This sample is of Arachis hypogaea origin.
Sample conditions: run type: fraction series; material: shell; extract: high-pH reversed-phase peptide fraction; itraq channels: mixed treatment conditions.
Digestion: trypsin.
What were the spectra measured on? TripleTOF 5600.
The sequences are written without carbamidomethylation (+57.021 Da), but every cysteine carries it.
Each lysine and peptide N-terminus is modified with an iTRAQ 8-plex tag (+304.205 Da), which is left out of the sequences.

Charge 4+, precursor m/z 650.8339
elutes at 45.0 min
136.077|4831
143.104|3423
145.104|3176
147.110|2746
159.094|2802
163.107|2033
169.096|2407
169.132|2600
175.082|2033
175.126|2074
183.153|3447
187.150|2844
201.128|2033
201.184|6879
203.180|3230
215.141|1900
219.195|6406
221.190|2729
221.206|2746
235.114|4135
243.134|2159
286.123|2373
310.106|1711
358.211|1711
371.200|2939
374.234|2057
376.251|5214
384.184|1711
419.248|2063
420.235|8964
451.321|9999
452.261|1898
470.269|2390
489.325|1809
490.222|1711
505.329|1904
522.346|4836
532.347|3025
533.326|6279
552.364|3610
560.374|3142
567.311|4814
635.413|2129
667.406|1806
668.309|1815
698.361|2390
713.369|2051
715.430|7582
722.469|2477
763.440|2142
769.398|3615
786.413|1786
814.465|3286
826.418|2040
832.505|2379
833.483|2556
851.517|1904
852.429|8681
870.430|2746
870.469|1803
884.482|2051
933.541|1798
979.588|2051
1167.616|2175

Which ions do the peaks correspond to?
ion	m/z
y1 +K	451.321
y2 +A	522.346
y5 +SEI	851.517
y6 +Q	979.588
b1 +D	420.235
b2 +F	567.311
b3 +M	698.361
b4 +A	769.398
b5 +T	870.430
y2-NH3	505.329
y4-NH3(2+)	374.234
b5-H2O	852.429

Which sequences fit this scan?
DFMATIESSSTFQSEIAK, probability 99%

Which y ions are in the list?
y1, y2, y5 and y6.